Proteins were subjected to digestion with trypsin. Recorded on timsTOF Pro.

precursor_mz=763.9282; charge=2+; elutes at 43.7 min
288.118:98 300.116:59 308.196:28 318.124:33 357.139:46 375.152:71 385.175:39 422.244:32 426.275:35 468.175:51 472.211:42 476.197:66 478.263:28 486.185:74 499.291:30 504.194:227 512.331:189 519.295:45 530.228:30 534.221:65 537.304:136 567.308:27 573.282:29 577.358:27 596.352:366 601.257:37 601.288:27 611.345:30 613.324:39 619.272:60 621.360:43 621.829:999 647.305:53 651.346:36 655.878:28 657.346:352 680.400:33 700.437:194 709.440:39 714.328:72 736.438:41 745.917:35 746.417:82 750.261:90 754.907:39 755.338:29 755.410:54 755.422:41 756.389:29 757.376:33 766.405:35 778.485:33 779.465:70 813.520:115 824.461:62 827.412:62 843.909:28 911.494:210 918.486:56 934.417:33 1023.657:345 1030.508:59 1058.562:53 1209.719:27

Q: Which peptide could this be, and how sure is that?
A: DTTGEPIIGANVIVK (0.99)

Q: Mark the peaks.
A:
- 700.437: y7+
- 813.520: y8+
- 1023.657: y10+
- 512.331: y10++
- 1209.719: y12+
- 655.878: y13++
- 318.124: b3+
- 375.152: b4+
- 504.194: b5+
- 601.257: b6+
- 714.328: b7+
- 827.412: b8+
- 596.352: y12-H2O++
- 300.116: b3-H2O+
- 357.139: b4-H2O+
- 486.185: b5-H2O+
- 476.197: a5+
- 754.907: parent-H2O++
- 755.410: parent-NH3++
- 288.118: internal-TGE
- 385.175: internal-TGEP

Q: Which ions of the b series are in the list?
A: b3, b4, b5, b6, b7 and b8.

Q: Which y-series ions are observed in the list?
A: y7, y8, y10, y12 and y13.

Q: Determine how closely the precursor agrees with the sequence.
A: The expected m/z is 763.9249, making the error +4.4 ppm.